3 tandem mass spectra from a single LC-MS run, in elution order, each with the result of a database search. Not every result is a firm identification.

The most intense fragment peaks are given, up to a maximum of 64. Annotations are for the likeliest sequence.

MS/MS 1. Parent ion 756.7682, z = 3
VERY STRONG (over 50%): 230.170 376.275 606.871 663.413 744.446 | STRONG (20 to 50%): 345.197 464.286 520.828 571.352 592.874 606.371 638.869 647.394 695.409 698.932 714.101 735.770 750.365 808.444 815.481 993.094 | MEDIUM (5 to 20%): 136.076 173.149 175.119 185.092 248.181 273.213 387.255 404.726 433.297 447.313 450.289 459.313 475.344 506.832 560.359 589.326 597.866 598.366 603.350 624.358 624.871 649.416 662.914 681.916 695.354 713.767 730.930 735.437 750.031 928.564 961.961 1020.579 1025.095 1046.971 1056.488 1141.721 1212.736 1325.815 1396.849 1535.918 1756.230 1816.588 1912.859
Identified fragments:
230.170  intact tag
376.275  y1
404.726  y5 2+
459.313  y2-CH4SO
560.359  y3-CH4SO
603.350  b6 2+
624.358  y3
638.869  b7 2+
647.394  y4-CH4SO
695.409  b8 2+
730.930  b9 2+
735.437  prec-CH4SO 3+
735.770  prec-CH4SO 3+ isotope
744.446  y5-CH4SO
808.444  y5
815.481  y6-CH4SO
928.564  y7-CH4SO
1212.736  b7-CH4SO
1325.815  b8-CH4SO
1396.849  b9-CH4SO
Assignment: [TMT6plex]-M[Oxidation]QK[TMT6plex]EITALAPSTM[Oxidation]K[TMT6plex]
Probability correct: 0.60
Other possibilities: something unlisted (confidence 0.40)

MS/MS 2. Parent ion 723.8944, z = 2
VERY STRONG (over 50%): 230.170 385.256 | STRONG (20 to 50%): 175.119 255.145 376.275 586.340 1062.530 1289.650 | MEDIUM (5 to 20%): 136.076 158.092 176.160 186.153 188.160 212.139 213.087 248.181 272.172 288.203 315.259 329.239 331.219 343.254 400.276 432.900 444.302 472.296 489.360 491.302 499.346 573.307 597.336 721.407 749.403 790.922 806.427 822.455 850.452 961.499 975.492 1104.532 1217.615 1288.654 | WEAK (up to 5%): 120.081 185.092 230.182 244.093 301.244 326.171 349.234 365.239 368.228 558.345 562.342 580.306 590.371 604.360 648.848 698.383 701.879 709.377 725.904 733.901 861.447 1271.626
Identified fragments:
136.076  imm(Y)
158.092  y1-NH3
175.119  y1
185.092  internal-PD-CO
213.087  internal-PD
230.170  intact tag
244.093  internal-EN
255.145  y2-NH3
272.172  y2
315.259  a1
326.171  internal-PDL
343.254  b1
368.228  y3-NH3
385.256  y3
444.302  a2
472.296  b2
558.345  a3
580.306  y5-NH3
586.340  b3
597.336  y5
698.383  y6
721.407  a4
749.403  b4
822.455  a5
850.452  b5
861.447  y7
975.492  y8
1062.530  b7
1104.532  y9
Assignment: [TMT6plex]-IENYTPDLPR
Probability correct: 0.99
Other possibilities: none close
Matched intensity: 67%; Backbone bonds with an ion: 8 of 9; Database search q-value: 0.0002; Order taken from the database: P6-D7

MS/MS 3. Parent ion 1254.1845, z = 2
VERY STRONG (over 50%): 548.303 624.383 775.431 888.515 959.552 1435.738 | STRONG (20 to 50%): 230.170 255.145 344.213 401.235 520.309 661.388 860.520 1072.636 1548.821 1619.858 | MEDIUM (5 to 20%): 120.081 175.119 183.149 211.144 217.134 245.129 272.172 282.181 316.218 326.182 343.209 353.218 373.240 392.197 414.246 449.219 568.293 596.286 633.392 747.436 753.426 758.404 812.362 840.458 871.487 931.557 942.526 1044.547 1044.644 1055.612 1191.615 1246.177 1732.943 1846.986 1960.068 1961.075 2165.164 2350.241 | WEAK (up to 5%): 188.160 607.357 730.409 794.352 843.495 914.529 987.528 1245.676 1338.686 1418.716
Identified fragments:
120.081  imm(F)
175.119  y1
183.149  internal-LP-CO
211.144  internal-LP
217.134  internal-PF-CO
230.170  intact tag
245.129  internal-PF
255.145  y2-NH3
272.172  y2
282.181  internal-ALP
316.218  a1
326.182  y3-NH3
343.209  y3
344.213  b1
353.218  internal-PLAA
373.240  a2
392.197  internal-PFF
401.235  b2
414.246  y4
449.219  internal-PFFG
520.309  a3
548.303  b3
596.286  internal-PFFGF
607.357  y6-NH3
624.383  y6
633.392  a4
661.388  b4
747.436  a5
753.426  y7
758.404  b5-NH3
775.431  b5
840.458  y8
860.520  a6
871.487  b6-NH3
888.515  b6
931.557  a7
942.526  b7-NH3
959.552  b7
987.528  y9
1044.547  y10
1044.644  a8
1055.612  b8-NH3
1072.636  b8
1191.615  y11
1245.676  prec-NH3 2+
1246.177  prec-NH3 2+ isotope
1338.686  y12
1418.716  y13-NH3
1435.738  y13
1548.821  y14
1619.858  y15
1732.943  y16
1846.986  y17
1960.068  y18
1961.075  y18 isotope
2165.164  b18
Assignment: [TMT6plex]-NGFLNLALPFFGFSEPLAAPR
Probability correct: 0.99
Other possibilities: none close
Matched intensity: 97%; Backbone bonds with an ion: 19 of 20; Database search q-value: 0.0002; Order taken from the database: P16-L17

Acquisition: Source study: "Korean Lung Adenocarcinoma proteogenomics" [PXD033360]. Sample source (organism): Homo sapiens. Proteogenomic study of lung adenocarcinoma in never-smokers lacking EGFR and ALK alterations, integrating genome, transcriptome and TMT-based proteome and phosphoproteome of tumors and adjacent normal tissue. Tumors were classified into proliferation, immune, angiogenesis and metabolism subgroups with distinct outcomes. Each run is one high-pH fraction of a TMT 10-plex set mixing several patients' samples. Cryo-pulverized tissue lysed in 8 M urea, reduced, alkylated, LysC/trypsin digested, TMT 10-plex labelled, high-pH reversed-phase fractionated (24 fractions), nanoLC C18 50 cm, 180 min gradient, Q Exactive DDA HCD. Sample conditions: material: lung tissue; clinical group: never-smoker lung adenocarcinoma without EGFR or ALK alteration; extract: tryptic peptides, high-pH reversed-phase fraction, global proteome; fraction: 10. Proteins were digested with trypsin. Measured on Q Exactive (HCD).